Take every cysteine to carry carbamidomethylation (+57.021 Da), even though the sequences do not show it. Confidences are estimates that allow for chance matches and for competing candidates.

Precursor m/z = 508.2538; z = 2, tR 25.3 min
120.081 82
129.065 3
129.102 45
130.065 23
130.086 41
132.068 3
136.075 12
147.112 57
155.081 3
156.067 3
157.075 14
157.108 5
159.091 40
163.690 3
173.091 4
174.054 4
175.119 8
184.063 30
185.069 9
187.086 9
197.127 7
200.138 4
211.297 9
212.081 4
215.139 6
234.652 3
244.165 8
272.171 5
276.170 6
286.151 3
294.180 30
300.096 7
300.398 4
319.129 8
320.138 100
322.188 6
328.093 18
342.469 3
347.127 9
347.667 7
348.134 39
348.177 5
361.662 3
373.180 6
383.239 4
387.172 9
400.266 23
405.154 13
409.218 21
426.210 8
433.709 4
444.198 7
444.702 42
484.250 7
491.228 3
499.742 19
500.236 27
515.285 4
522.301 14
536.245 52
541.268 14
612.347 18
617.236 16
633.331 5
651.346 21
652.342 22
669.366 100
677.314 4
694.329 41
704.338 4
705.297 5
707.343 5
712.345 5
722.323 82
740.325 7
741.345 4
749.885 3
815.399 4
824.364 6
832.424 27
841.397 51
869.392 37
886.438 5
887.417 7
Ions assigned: 120.081 [immonium F]; 129.102 [y1-H2O]; 130.086 [y1-NH3]; 136.075 [immonium Y]; 147.112 [y1]; 159.091 [immonium W]; 276.170 [y2-H2O]; 286.151 [b2]; 294.180 [y2]; 361.662 [b5 2+]; 373.180 [b3]; 499.742 [precursor-NH3 2+]; 536.245 [b4]; 694.329 [a5]; 705.297 [b5-NH3]; 712.345 [y5-H2O]; 722.323 [b5]; 841.397 [a6]; 869.392 [b6]
Candidates, best first:
* RESYWFK, very likely
Mods: none
Molecular formula: C49H66N12O12
Calculated mass: 1014.4923 Da
Error: +0.7 ppm
Backbone bonds with an ion: 5 of 6
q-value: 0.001
Order not shown by the fragments: R1-E2

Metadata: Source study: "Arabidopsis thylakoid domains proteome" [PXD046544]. Species sampled: Arabidopsis thaliana. Experimental condition: strain: Col-0; genotype: wild type; material: thylakoid grana fraction. Digestion was done with trypsin. Fragment spectra were generated by HCD and measured on Q Exactive.